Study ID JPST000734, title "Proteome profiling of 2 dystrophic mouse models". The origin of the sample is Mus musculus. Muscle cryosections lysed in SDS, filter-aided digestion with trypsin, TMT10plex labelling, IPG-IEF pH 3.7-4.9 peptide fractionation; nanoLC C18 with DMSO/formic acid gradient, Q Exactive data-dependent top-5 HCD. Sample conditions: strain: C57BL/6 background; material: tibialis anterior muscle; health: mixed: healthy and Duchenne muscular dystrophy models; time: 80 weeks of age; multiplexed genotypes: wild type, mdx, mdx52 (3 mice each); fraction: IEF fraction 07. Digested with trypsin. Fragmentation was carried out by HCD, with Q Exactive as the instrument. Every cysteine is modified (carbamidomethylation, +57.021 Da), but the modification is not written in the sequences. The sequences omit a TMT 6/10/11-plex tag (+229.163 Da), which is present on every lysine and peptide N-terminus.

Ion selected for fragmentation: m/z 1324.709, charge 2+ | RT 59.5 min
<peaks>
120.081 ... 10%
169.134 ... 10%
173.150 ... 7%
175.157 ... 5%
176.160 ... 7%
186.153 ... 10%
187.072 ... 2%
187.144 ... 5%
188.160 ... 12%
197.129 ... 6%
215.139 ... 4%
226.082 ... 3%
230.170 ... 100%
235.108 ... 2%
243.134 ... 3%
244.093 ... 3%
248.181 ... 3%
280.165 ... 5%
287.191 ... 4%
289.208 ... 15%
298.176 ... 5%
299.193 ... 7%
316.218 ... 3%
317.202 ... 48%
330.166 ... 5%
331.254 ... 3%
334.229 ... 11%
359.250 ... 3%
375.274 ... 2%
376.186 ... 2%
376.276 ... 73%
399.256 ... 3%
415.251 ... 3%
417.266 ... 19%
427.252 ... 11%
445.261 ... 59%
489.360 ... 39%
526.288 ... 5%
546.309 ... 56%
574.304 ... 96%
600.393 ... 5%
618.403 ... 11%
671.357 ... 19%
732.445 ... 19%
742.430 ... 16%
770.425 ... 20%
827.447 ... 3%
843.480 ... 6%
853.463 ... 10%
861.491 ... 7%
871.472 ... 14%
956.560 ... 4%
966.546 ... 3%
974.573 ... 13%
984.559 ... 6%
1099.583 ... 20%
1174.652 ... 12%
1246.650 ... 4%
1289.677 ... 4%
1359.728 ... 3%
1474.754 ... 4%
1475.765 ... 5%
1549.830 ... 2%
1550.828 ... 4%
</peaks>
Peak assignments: y1 +K 376.276, y2 +I 489.360, y3 +E 618.403, y4 +N 732.445, y5 +E 861.491, y6 +L 974.573, y8 +AE 1174.652, y9 +D 1289.677, y11 +FL 1549.830, b1 +S 317.202, b2 +Q 445.261, b3 +E 574.304, b4 +P 671.357, b5 +V 770.425, b6 +T 871.472, b7 +L 984.559, b8 +D 1099.583, b9 +F 1246.650, b10 +L 1359.728, b11 +D 1474.754, y1-NH3 359.250, y3-H2O 600.393, y5-H2O 843.480, y6-H2O 956.560, b2-H2O 427.252, b6-H2O 853.463, b7-H2O 966.546, a1 289.208, a2 417.266, a3 546.309, a5 742.430, int PV-CO 169.134, int DA 187.072, int TL-CO 187.144, int PV 197.129, int TL 215.139, int EN-H2O 226.082, int EL 243.134, int EN 244.093, int PVT-H2O 280.165, int PVT 298.176, int TLD 330.166, int LDF 376.186, int PVTLD 526.288, Imm-F 120.081, whole tag 230.170, b11 iso1 1475.765
ID: SQEPVTLDFLDAELENEIK
Confidence in the match: 99%
PTMs: only the fixed ones; Share of listed intensity explained: 90%; Bond coverage: 17 of 18; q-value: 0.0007; Source protein: Voltage-dependent calcium channel subunit alpha-2/delta-1 (Cacna2d1, O08532); Protein's organism: Mus musculus